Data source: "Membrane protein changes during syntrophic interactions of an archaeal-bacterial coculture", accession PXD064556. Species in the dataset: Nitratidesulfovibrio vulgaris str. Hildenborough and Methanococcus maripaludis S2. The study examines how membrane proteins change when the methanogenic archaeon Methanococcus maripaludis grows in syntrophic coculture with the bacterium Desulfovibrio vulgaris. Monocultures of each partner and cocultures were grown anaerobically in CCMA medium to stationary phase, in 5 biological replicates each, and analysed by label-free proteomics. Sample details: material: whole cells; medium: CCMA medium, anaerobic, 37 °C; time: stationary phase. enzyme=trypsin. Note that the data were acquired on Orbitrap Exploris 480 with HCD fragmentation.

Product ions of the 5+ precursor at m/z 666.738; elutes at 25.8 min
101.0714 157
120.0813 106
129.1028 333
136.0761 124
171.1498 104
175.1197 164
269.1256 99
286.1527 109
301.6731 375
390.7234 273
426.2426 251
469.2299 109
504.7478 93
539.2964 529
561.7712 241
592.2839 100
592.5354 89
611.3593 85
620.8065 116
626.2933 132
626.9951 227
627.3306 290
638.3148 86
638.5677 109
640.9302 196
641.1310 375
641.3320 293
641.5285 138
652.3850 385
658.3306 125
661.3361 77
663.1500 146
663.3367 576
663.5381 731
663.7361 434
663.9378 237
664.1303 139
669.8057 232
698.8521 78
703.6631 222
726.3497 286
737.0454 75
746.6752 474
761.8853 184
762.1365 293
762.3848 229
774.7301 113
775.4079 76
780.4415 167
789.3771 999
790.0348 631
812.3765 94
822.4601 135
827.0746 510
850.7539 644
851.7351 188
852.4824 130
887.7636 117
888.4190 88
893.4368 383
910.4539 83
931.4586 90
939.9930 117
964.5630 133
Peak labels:
  175.1197 y1 +R
  301.6731 y5^2
  469.2299 y8^2 +GYD
  504.7478 y9^2 +A
  561.7712 y10^2 +N
  626.2933 y11^2 +E
  669.8057 y12^2 +S
  726.3497 y13^2 +L
  812.3765 y15^2 +GD
  703.6631 y19^3
  746.6752 y20^3 +E
  789.3771 y21^3 +K
  827.0746 y22^3 +I
  850.7539 y23^3 +A
  893.4368 y24^3 +Q
  640.9302 y29^5
  286.1527 b2 +ER
  539.2964 b5 +PGV
  652.3850 b6 +I
  780.4415 b7 +Q
  390.7234 b7^2
  426.2426 b8^2 +A
  964.5630 b9 +I
  611.3593 b11^2 +KE
  939.9930 b17^2
  626.9951 b17^3
  774.7301 b21^3
  269.1256 b2-17
  663.3367 precursor-17^5
  101.0714 immonium Q
  136.0761 immonium Y
  627.3306 b17^3 M+1
  641.1310 y29^5 M+1
  641.3320 y29^5 M+2
  641.5285 y29^5 M+3
  663.5381 precursor-17^5 M+1
  663.7361 precursor-17^5 M+2
  663.9378 precursor-17^5 M+3
Putative IDs:
1) ERPGVIQAIKEAREEGDLSENAGYDAARER | 99%
Chemical formula: C138H225N45O51
Calculated monoisotopic mass: 3328.6396 Da
Intensity explained: 74%
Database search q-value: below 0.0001
Organism: Nitratidesulfovibrio vulgaris
Precursor neutral mass: 3328.654 Da
Order taken from the database: P3-V5, A12-E15, G16-D17, G23-D25, A26-E29